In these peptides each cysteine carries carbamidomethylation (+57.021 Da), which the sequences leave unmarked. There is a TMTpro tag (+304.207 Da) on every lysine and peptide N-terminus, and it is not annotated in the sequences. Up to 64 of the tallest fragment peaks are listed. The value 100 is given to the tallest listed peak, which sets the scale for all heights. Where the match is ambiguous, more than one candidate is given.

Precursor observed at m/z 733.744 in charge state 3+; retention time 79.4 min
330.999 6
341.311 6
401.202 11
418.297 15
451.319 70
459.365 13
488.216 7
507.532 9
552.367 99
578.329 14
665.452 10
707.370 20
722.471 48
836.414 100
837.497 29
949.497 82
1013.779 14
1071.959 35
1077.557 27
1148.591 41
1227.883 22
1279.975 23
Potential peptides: {"LCEELQATLDGLTK": "99%"}
PTMs: only the fixed ones | Explained intensity: 81% | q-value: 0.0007 | Species: Homo sapiens | Order taken from the database: T8-L9
Peak annotations: 401.20 = int ATLD, 418.30 = b1+, 451.32 = y1+, 552.37 = y2+, 578.33 = b2+, 665.45 = y3+, 707.37 = b3+, 722.47 = y4+, 836.41 = b4+, 837.50 = y5+, 949.50 = b5+, 1077.56 = b6+, 1148.59 = b7+

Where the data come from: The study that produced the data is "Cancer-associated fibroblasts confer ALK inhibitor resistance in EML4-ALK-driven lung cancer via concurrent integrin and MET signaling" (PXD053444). Sample origin: Homo sapiens. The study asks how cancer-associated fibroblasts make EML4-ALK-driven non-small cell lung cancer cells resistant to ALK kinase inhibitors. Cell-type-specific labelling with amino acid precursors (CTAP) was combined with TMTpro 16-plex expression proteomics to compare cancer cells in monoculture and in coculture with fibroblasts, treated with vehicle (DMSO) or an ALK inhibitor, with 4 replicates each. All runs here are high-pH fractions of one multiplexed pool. Enzyme: trypsin. Recorded on Q Exactive.